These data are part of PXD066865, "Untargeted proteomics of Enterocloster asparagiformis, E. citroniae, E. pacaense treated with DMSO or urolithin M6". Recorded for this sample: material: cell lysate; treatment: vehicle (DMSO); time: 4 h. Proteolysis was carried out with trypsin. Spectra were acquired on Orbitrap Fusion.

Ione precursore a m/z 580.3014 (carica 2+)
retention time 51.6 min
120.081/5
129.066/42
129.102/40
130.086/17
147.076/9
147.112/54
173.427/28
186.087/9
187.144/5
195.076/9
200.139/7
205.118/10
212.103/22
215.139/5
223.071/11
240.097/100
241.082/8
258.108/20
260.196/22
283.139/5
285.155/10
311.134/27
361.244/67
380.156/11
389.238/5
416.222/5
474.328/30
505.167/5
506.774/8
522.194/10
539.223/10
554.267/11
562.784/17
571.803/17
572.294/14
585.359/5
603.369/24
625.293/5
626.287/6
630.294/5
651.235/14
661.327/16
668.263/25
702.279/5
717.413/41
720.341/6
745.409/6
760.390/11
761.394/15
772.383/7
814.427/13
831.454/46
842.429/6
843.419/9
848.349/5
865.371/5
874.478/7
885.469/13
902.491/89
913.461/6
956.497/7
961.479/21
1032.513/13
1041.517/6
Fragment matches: y1 = 147.11 | y2 = 260.20 | y3 = 361.24 | y4 = 474.33 | y5 = 603.37 | y6 = 717.41 | y7 = 831.45 | y8 = 902.49 | b2 = 258.11 | y1-H2O = 129.10 | y1-NH3 = 130.09 | y5-H2O = 585.36 | y7-NH3 = 814.43 | y8-NH3 = 885.47 | y9-H2O^2 = 506.77 | b2-H2O = 240.10 | b2-NH3 = 241.08 | b3-H2O = 311.13 | b5-H2O = 539.22 | b6-H2O = 668.26 | AN internal = 186.09 | IT-CO internal = 187.14 | IT internal = 215.14
Candidates:
1. EQANNEITIK	almost certain
Calculated mass: 1158.5881 Da
Precursor error: +0.2 ppm
Intensity explained: 61%
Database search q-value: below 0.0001
Protein's organism: [Clostridium] asparagiforme
Neutral mass: 1158.588 Da
Stretches of unproven order: E1-Q2